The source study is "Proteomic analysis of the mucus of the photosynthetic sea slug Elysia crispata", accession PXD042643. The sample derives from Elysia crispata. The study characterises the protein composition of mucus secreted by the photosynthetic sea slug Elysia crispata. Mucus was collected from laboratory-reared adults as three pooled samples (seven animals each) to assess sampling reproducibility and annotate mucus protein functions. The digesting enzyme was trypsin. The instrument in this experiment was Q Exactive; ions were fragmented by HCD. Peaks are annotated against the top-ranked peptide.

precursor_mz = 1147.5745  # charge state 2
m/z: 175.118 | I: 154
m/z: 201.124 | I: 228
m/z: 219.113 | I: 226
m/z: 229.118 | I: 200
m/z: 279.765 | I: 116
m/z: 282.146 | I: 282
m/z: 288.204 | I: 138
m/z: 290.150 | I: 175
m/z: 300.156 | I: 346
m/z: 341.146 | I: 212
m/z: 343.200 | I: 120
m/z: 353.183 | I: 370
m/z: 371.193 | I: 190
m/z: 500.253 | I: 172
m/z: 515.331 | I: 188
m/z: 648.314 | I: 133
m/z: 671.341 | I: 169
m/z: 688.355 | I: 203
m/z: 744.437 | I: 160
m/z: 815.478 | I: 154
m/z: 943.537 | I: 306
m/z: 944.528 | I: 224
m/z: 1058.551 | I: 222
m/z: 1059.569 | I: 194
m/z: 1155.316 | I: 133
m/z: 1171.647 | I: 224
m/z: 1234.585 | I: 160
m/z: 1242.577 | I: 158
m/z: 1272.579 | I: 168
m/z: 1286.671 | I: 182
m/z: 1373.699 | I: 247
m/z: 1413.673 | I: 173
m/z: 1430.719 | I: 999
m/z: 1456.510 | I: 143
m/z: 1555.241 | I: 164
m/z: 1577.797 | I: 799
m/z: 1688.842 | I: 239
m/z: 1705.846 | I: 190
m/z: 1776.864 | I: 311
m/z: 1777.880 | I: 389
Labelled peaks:
y1: 175.12
a2: 201.12
int. AF: 219.11
b2: 229.12
b3-H2O: 282.15
y2: 288.20
int. AAF: 290.15
b3: 300.16
a4: 343.20
b4-H2O: 353.18
b4: 371.19
b5-H2O: 500.25
y4: 515.33
y6: 744.44
y7: 815.48
y8: 943.54
y9: 1058.55
y10: 1171.65
y11: 1286.67
y12: 1373.70
y13: 1430.72
y14: 1577.80
y15-NH3: 1688.84
y15: 1705.85
y16: 1776.86
y16 isotope: 1777.88
Peptide: EVAAFAQFGSDLDQATQNLLR
Estimated probability: 0.99
PTMs: none; Theoretical neutral mass: 2293.1339 Da; Precursor mass error: +0.2 ppm; Share of listed intensity explained: 75%; Bonds covered: 17 of 20; From protein: ATP synthase subunit alpha (RRG08_020057, A0AAE1E8G9); Residues: 443-463; Observed mass: 2293.134 Da; Order not shown by the fragments: E1-V2, T16-Q17, N18-L19